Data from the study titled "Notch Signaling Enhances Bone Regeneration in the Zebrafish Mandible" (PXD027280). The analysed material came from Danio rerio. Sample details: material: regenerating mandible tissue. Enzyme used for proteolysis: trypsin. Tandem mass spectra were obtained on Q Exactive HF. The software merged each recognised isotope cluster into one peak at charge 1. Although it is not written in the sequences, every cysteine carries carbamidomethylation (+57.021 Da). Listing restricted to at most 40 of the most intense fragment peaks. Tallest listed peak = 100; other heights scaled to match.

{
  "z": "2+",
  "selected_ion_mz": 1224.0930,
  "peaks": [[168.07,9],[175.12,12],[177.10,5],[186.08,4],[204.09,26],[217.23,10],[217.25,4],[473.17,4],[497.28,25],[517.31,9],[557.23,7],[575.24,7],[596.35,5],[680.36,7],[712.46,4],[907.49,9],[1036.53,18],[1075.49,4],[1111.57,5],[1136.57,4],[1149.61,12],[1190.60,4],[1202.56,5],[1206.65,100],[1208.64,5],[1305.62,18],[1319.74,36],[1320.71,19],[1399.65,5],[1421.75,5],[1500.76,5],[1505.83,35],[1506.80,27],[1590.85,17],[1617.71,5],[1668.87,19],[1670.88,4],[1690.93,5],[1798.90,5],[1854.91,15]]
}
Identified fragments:
ion	m/z
y1 +R	175.12
y4 +QLT	517.31
y5 +Y	680.36
y7 +NL	907.49
y8 +E	1036.53
y9 +L	1149.61
y10 +G	1206.65
y11 +L	1319.74
y12 +W	1505.83
y13 +Y	1668.87
y15 +GE	1854.91
b6-H2O	575.24
a2	177.10
Top candidate: GFGTTEGEYWLGLENLYQLTR (high)
Chemical formula: C112H163N27O35; Error: -3.7 ppm; Share of listed intensity explained: 54%